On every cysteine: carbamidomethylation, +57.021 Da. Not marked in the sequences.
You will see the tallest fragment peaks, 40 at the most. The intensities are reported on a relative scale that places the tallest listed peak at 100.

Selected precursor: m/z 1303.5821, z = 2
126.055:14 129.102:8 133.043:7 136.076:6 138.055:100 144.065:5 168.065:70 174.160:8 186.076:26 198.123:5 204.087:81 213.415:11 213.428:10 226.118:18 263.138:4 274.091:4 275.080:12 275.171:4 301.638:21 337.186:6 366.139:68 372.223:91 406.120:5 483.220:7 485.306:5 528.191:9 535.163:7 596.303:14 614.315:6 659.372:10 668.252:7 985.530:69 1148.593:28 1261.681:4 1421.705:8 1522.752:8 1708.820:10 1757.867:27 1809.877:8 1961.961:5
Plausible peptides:
* VYCNMETGETCIYPTQSSIPQK - high, 99%
Monoisotopic mass: 2605.1499 Da
Matched intensity: 36%
Cleavages seen: 13 of 21
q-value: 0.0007
Measured neutral mass: 2605.150 Da
Annotated peaks: y3 372.223, y9 985.530, y10 1148.593, y15 1708.820, y6 659.372, y13 1522.752, y1-H2O 129.102, y16 1809.877, y12 1421.705, int(CNME) 535.163, b5 668.252, C(cam) immonium 133.043, Y immonium 136.076, int(PTQSSI) 614.315, y4 485.306, int(CNM) 406.120, b2 263.138, y2 275.171, y11 1261.681

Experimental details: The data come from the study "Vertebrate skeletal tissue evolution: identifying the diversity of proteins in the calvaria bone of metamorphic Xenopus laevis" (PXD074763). Taxonomy: Xenopus laevis. The study characterises the protein composition of calvaria (frontoparietal) bone from metamorphic Xenopus laevis tadpoles, to compare variation between sister proteins produced by gene duplication. Bone matrix proteins were extracted sequentially with guanidine (E1) and then EDTA (E2) and analysed by shotgun proteomics. Experimental condition: material: calvaria bone (frontoparietal); time: stage NF60 (metamorphic tadpole). The enzyme used for digestion was trypsin. What were the spectra measured on? Q Exactive HF-X. Fragments with a clear isotope pattern were recalculated as singly charged ions.